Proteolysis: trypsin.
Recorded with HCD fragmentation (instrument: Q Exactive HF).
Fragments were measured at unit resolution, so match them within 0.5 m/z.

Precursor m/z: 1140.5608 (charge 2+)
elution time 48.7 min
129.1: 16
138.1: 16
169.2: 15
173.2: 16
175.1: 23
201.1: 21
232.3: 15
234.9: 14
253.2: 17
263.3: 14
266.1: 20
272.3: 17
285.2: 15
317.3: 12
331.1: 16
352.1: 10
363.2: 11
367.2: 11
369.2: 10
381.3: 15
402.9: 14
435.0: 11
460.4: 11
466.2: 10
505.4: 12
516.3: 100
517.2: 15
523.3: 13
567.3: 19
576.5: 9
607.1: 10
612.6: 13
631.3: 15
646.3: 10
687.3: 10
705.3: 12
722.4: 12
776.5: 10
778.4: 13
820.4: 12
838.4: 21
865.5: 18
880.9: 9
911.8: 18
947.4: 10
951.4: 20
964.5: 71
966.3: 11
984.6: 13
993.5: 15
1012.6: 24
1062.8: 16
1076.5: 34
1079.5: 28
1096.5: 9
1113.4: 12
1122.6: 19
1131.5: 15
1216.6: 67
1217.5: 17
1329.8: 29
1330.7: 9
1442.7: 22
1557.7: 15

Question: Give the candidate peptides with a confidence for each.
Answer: SIAADHKDLIHDVSFDFHGR
How sure: 99%

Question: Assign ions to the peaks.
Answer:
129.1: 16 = unassigned
138.1: 16 = unassigned
169.2: 15 = unassigned
173.2: 16 = a2+
175.1: 23 = y1+
201.1: 21 = b2+
232.3: 15 = y2+
234.9: 14 = unassigned
253.2: 17 = unassigned
263.3: 14 = unassigned
266.1: 20 = unassigned
272.3: 17 = b3+
285.2: 15 = unassigned
317.3: 12 = unassigned
331.1: 16 = unassigned
352.1: 10 = unassigned
363.2: 11 = unassigned
367.2: 11 = unassigned
369.2: 10 = y3+
381.3: 15 = unassigned
402.9: 14 = unassigned
435.0: 11 = unassigned
460.4: 11 = unassigned
466.2: 10 = unassigned
505.4: 12 = unassigned
516.3: 100 = y4+
517.2: 15 = y4+ 13C
523.3: 13 = unassigned
567.3: 19 = a6+
576.5: 9 = unassigned
607.1: 10 = unassigned
612.6: 13 = unassigned
631.3: 15 = y5+
646.3: 10 = unassigned
687.3: 10 = unassigned
705.3: 12 = b7-H2O+
722.4: 12 = unassigned
776.5: 10 = unassigned
778.4: 13 = y6+
820.4: 12 = b8-H2O+
838.4: 21 = b8+
865.5: 18 = y7+
880.9: 9 = unassigned
911.8: 18 = unassigned
947.4: 10 = y8-NH3+
951.4: 20 = b9+
964.5: 71 = y8+
966.3: 11 = unassigned
984.6: 13 = unassigned
993.5: 15 = unassigned
1012.6: 24 = unassigned
1062.8: 16 = unassigned
1076.5: 34 = unassigned
1079.5: 28 = y9+
1096.5: 9 = unassigned
1113.4: 12 = unassigned
1122.6: 19 = unassigned
1131.5: 15 = precursor-H2O++
1216.6: 67 = y10+
1217.5: 17 = y10+ 13C
1329.8: 29 = y11+
1330.7: 9 = y11+ 13C
1442.7: 22 = y12+
1557.7: 15 = y13+

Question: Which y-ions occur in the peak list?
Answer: y1, y2, y3, y4, y5, y6, y7, y8, y9, y10, y11, y12 and y13.

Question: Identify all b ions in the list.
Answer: b2, b3, b8 and b9.

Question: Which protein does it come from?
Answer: Nucleoporin SEH1 (SEH1L, Q96EE3), residues 6 to 25.

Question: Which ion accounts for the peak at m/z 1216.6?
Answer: Ion y10+ is the peak at m/z 1216.6: the last 10 residues (HDVSFDFHGR), charge 1+.